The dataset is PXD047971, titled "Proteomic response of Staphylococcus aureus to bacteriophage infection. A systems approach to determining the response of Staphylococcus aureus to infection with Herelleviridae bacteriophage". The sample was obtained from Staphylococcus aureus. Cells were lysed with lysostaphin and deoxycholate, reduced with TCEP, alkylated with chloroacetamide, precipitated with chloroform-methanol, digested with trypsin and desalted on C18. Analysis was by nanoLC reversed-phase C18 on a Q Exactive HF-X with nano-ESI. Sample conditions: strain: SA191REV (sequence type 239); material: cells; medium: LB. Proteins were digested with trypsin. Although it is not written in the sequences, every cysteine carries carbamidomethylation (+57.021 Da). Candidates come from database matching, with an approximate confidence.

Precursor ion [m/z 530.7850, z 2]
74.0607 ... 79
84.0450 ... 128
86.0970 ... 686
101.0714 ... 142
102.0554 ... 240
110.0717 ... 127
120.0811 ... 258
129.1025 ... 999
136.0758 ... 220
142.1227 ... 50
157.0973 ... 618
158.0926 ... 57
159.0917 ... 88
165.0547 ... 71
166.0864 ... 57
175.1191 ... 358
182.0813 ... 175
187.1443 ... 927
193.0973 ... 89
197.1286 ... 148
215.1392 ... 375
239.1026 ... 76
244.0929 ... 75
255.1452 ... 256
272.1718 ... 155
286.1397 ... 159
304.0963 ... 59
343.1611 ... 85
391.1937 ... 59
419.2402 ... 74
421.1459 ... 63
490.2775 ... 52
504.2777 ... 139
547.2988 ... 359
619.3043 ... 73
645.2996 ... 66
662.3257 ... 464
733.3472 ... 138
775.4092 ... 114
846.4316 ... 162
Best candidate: TIINDITDR - 0.99
Molecular formula: C44H77N13O17
Monoisotopic mass: 1059.5560 Da
Cleavages seen: 6 of 8
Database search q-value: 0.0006
Protein: Uncharacterized protein SAV0968 (SAV0968, Q99VC2)
Protein positions: 173-181
Organism: Staphylococcus aureus
Precursor neutral mass: 1059.555 Da
Peptide ends: one end was not made by the enzyme
Peak annotations: 175.1191 [y1], 391.1937 [y3], 504.2777 [y4], 619.3043 [y5], 733.3472 [y6], 846.4316 [y7], 215.1392 [b2], 158.0926 [y1-NH3], 197.1286 [b2-H2O], 74.0607 [a1], 187.1443 [a2], 343.1611 [IND internal], 86.0970 [imm. L/I]